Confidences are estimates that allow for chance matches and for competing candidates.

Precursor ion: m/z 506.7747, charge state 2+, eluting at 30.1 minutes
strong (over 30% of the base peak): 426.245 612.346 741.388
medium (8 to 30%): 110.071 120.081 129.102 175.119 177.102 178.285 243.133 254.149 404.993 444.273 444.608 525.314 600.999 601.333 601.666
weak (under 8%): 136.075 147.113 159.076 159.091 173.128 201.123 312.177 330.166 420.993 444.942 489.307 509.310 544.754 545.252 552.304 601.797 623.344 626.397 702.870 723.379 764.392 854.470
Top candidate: ASLESVPPGR (99%)
Elemental formula: C43H73N13O15
Precursor error: -0.1 ppm
Explained intensity: 55%
Bonds covered: 6 of 9
From protein: Tensin-1 (TNS1, Q9HBL0)
Location: 907-916
Residues whose order the peaks leave open: A1-S2, P7-G9
What each peak is:
159.08	b2
173.13	internal-SL-CO
175.12	y1
201.12	internal-SL
243.13	internal-LE
254.15	b3-H2O
330.17	internal-SLE
426.25	y4
525.31	y5
612.35	y6
723.38	y7-H2O
741.39	y7
854.47	y8

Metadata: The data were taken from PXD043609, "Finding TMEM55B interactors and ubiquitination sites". Origin (species): Homo sapiens. Conditions of this sample: strain: U2OS; material: cells; genotype: overexpression of TMEM55B-GFP; extract: GFP immunoprecipitation, gel bands. Enzyme: trypsin. Setup: Orbitrap Fusion Lumos, HCD.